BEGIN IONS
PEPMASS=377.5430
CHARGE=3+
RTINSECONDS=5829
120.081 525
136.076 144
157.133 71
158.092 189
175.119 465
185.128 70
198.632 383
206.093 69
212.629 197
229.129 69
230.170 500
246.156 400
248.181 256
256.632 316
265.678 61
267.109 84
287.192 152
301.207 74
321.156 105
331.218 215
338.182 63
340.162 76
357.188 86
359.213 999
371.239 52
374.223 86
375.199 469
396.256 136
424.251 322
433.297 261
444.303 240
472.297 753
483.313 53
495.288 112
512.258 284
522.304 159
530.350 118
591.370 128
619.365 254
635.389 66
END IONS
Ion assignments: 175.119: y1 +R; 246.156: y2 +A; 375.199: y3 +E; 512.258: y4 +H; 256.632: y4++; 359.213: b1 +[+229.1629]-E; 472.297: b2 +L; 619.365: b3 +F; 158.092: y1-NH3; 229.129: y2-NH3; 357.188: y3-H2O; 331.218: a1; 444.303: a2; 591.370: a3; 267.109: internal HE; 120.081: imm(F); 230.170: cleaved tag
Top candidate: [+229.1629]-ELFHEAR (0.99)
Elemental formula: C48[13C]4H80N13[15N]O14; Calculated monoisotopic mass: 1129.6083 Da; Mass error: -1.0 ppm; Bonds covered: 6 of 6; Protein: Mitogen-activated protein kinase kinase kinase 4 (MAP3K4, Q9Y6R4); Protein positions: 803-809; Taxon: Homo sapiens; Residues the ladder does not order: none

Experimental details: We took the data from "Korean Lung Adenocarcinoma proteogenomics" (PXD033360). Sample from Homo sapiens. Conditions of this sample: material: lung tissue; clinical group: never-smoker lung adenocarcinoma without EGFR or ALK alteration; extract: tryptic peptides, high-pH reversed-phase fraction, global proteome; fraction: 8. The digesting enzyme was trypsin. Instrument used: Q Exactive. Fragmentation used: HCD.